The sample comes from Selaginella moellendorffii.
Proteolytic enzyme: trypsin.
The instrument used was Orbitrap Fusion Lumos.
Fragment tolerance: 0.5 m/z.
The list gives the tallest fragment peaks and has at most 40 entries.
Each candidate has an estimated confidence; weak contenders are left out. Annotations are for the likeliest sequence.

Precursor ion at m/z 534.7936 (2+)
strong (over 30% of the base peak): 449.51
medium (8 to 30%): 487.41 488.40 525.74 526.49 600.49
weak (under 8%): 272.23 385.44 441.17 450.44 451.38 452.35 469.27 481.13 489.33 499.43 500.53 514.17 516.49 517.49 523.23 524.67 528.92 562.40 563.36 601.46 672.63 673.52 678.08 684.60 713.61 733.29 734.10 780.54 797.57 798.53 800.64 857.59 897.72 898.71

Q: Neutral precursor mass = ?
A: 1067.573 Da, where the mass equals 2 times (m/z − 1.00728).

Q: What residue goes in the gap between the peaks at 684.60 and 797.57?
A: Delta = 112.97; match: leucine or isoleucine (L/I) (residue mass 113.08).

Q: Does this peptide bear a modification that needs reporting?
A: Negative.

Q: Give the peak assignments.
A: 272.23 [y2], 385.44 [y3], 449.51 [y8++], 451.38 [b5-H2O], 469.27 [b5], 499.43 [y4], 525.74 [parent-H2O++], 600.49 [y5], 601.46 [y5 13C], 684.60 [b7], 713.61 [y6], 780.54 [b8-NH3], 797.57 [b8], 798.53 [b8 13C], 800.64 [y7], 897.72 [y8], 898.71 [y8 13C]

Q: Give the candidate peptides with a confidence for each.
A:
- GNPSITNLPR - high, 99%

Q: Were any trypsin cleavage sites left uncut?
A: There are none.

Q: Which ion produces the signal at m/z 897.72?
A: m/z 897.72, ion y8, the last 8 residues (PSITNLPR), charge 1+.